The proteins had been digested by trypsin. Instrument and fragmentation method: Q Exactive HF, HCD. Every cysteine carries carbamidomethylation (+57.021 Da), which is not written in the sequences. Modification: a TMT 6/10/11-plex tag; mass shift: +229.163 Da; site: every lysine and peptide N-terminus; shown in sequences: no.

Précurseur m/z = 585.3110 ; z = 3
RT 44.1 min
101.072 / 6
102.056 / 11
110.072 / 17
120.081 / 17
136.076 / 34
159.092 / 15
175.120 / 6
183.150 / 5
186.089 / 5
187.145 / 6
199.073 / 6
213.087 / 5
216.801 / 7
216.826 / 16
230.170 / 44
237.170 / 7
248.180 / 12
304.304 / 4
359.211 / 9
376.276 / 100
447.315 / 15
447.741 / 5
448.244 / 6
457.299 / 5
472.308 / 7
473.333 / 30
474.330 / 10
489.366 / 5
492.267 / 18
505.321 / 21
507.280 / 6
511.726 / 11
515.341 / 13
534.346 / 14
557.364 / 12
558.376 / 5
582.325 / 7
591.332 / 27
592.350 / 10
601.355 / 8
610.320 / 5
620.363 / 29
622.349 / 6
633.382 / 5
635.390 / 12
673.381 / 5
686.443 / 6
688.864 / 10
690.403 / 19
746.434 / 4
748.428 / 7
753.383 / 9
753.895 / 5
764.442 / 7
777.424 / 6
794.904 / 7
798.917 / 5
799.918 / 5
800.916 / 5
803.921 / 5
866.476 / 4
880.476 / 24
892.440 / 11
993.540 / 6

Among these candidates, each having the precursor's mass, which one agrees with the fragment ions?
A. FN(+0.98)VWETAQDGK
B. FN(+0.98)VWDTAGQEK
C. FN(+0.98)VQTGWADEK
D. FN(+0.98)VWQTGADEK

Best fit: B
Counting the matched b and y ions gives 4 for A, 8 for B, 4 for C and 5 for D.

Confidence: confident
Ions assigned:
mz,ion
101.07,immonium Q
102.06,immonium E
120.08,immonium F
159.09,immonium W
230.17,whole tag
376.28,y1
492.27,b2
505.32,y2
591.33,b3
633.38,y3
673.38,y4-NH3
690.40,y4
777.42,b4
892.44,b5